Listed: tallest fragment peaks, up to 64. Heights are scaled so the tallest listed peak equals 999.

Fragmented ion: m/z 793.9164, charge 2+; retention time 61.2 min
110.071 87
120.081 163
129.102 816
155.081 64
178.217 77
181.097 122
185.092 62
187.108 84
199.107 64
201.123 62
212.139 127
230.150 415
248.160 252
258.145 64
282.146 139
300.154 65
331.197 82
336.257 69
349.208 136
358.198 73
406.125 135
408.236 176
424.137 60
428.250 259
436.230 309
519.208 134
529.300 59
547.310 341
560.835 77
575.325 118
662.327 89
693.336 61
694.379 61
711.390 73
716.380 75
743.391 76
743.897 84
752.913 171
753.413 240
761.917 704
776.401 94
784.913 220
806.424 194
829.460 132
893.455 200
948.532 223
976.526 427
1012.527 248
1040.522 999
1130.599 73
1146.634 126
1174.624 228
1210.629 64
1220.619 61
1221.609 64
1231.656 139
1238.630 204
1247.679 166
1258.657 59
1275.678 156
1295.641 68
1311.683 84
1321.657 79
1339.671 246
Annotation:
* 248.160 = y2 +KT
* 349.208 = y3 +T
* 547.310 = y5 +PT
* 694.379 = y6 +F
* 693.336 = b5
* 806.424 = b6 +L
* 893.455 = b7 +S
* 1040.522 = b8 +F
* 1238.630 = b10 +PT
* 1339.671 = b11 +T
* 230.150 = y2-H2O
* 331.197 = y3-H2O
* 529.300 = y5-H2O
* 829.460 = b7-CH4SO
* 976.526 = b8-CH4SO
* 1174.624 = b10-CH4SO
* 1220.619 = b10-H2O
* 1275.678 = b11-CH4SO
* 1321.657 = b11-H2O
* 1012.527 = a8
* 1210.629 = a10
* 1311.683 = a11
* 761.917 = p-CH4SO++
* 784.913 = p-H2O++
* 282.146 = internal-PTT-H2O
* 300.154 = internal-PTT
* 428.250 = internal-PTTK
* 120.081 = F immonium
Assignment: LERM[Oxidation]FLSFPTTKT (0.99)
PTMs: oxidation on M4
Chemical formula: C72H115N17O21S
Error: +0.5 ppm
Matched intensity: 58%
Bond coverage: 6 of 12
Measured neutral mass: 1585.818 Da

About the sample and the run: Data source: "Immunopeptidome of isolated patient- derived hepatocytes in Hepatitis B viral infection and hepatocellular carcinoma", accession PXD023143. This one is from Homo sapiens. Experimental condition: extract: HLA-I bound peptides (immunoprecipitation). Enzyme: none (no digestion step). Tandem mass spectra were obtained on Orbitrap Fusion Lumos by means of HCD fragmentation.